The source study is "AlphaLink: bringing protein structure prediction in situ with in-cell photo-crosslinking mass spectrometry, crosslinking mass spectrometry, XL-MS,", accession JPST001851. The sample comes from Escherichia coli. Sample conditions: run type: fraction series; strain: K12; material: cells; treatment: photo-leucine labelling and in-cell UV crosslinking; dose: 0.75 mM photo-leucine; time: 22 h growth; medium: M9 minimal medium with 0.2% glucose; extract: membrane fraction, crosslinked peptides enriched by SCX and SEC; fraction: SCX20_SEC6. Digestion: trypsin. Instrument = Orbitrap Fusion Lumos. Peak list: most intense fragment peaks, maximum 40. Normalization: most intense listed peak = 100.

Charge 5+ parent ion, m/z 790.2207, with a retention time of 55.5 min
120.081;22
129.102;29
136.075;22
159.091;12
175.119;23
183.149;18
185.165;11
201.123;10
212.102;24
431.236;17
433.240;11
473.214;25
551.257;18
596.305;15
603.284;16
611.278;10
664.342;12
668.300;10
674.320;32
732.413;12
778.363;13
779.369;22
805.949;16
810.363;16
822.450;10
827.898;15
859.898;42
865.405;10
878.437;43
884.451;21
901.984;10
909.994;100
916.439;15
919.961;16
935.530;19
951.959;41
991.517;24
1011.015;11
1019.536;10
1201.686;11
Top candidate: YIM(ox)M(ox)HAPTERLDEVIALLPGAERPTILPLAGDQQR
Reliability: fairly confident
Modifications: oxidation on M3 and oxidation on M4
Error: +5.7 ppm
Explained intensity: 43%
From protein: ATP phosphoribosyltransferase (hisG, P60757)
Protein's organism: Escherichia coli
Order not fixed by the main ion series: Y1-E13, P19-L27, P28-L29, G31-D32
Peak assignments:
136.08: imm. Y
175.12: y1
431.24: y3
603.28: y5
674.32: y6
810.36: b13^2
859.90: b14^2
884.45: y8
909.99: y17^2
916.44: b15^2
951.96: b16^2